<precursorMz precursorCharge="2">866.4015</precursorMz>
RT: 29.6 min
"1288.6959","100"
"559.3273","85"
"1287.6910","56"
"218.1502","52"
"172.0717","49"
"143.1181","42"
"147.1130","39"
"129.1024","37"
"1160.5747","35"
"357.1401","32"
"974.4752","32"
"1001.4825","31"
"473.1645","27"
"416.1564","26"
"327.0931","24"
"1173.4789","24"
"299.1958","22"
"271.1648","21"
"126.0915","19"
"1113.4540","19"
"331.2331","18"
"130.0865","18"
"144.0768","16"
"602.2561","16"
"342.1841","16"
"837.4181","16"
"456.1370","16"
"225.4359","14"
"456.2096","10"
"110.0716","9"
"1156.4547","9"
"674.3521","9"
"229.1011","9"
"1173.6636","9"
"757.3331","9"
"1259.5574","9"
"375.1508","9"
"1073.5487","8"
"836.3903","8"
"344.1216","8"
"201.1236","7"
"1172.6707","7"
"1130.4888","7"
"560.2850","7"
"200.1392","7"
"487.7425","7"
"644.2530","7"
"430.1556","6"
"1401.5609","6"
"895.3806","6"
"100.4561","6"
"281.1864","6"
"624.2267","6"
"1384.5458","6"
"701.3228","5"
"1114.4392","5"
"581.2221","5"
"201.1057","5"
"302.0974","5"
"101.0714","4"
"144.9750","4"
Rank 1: [Carbamyl]-QGDEVSVHYDPMIAK
Estimated confidence: likely
Assigned peaks: 559.3273 is y5, 218.1502 is y2, 172.0717 is b1, 147.1130 is y1, 129.1024 is y1-H2O, 1160.5747 is y10, 974.4752 is y8, 473.1645 is b4, 416.1564 is int(HYD), 327.0931 is b3-NH3, 1173.4789 is b10, 331.2331 is y3, 130.0865 is y1-NH3, 144.0768 is a1, 342.1841 is int(PMI), 837.4181 is y7, 456.1370 is b4-NH3, 110.0716 is imm H, 1156.4547 is b10-NH3, 674.3521 is y6, 229.1011 is int(PM), 1073.5487 is y9, 344.1216 is b3, 201.1236 is y2-NH3, 200.1392 is y2-H2O, 487.7425 is y8 2+, 1401.5609 is b12, 895.3806 is b8, 1384.5458 is b12-NH3, 201.1057 is int(PM-CO), 302.0974 is int(GDE), 101.0714 is imm Q

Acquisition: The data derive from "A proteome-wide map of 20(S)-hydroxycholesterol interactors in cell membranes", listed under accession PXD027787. The sample was prepared from Mus musculus. Experimental condition: strain: NIH3T3; material: cell lysate; extract: biotinylated 20(S)-hydroxycholesterol probe pulldown. Cleaved with trypsin. Peptides were fragmented with HCD.